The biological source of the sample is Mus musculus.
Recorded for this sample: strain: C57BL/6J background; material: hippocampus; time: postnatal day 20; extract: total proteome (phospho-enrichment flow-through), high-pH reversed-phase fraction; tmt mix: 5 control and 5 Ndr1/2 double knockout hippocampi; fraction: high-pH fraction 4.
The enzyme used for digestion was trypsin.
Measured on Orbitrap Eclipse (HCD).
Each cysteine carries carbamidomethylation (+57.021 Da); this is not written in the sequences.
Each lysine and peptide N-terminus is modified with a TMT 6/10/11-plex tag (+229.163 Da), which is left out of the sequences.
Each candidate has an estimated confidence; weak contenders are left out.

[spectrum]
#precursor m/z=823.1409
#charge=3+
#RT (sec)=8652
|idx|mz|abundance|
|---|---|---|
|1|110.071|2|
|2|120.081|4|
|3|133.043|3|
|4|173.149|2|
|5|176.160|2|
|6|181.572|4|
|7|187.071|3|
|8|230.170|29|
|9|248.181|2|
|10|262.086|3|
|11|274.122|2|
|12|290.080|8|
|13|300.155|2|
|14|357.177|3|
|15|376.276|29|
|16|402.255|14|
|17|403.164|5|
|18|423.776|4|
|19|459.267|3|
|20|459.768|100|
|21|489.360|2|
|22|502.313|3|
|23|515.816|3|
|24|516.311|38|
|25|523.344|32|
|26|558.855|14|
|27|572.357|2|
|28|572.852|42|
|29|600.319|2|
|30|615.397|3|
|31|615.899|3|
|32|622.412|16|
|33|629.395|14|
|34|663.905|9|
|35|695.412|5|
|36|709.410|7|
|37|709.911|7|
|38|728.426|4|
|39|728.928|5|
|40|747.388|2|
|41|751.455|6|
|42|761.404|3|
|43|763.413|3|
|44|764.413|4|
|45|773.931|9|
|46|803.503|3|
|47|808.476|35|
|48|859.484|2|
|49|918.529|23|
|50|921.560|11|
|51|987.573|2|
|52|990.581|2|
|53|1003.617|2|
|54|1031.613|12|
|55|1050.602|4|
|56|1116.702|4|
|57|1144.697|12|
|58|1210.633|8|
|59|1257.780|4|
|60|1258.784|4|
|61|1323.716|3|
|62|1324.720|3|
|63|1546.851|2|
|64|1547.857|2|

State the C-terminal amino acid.
K, lysine.

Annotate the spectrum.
{"y1 +K": 376.276, "y2 +F": 523.344, "y3 +V": 622.412, "y4 +E": 751.455, "y5 +G": 808.476, "y6 +I": 921.560, "y7 +E": 1050.602, "y8 +C": 1210.633, "y9 +I": 1323.716, "b3 +TKD": 803.503, "b3^2+": 402.255, "b4 +D": 918.529, "b4^2+": 459.768, "b5 +I": 1031.613, "b5^2+": 516.311, "b6 +I": 1144.697, "b6^2+": 572.852, "b7 +I": 1257.780, "b7^2+": 629.395, "b8^2+ +C": 709.410, "b9 +E": 1546.851, "b9^2+": 773.931, "a5": 1003.617, "a6": 1116.702, "int(GE)": 187.071, "int(CE-CO)": 262.086, "int(IC)": 274.122, "int(CE)": 290.080, "int(EIG)": 300.155, "int(ICE)": 403.164, "immonium F": 120.081, "immonium C(cam)": 133.043, "tag ion": 230.170, "b8^2+ isotope": 709.911, "b7 isotope": 1258.784, "y9 isotope": 1324.720, "b9 isotope": 1547.857}

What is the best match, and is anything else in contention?
TKDDIIICEIGEVFK (confidence 99%)

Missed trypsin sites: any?
Yes; the enzyme missed 1, after K2.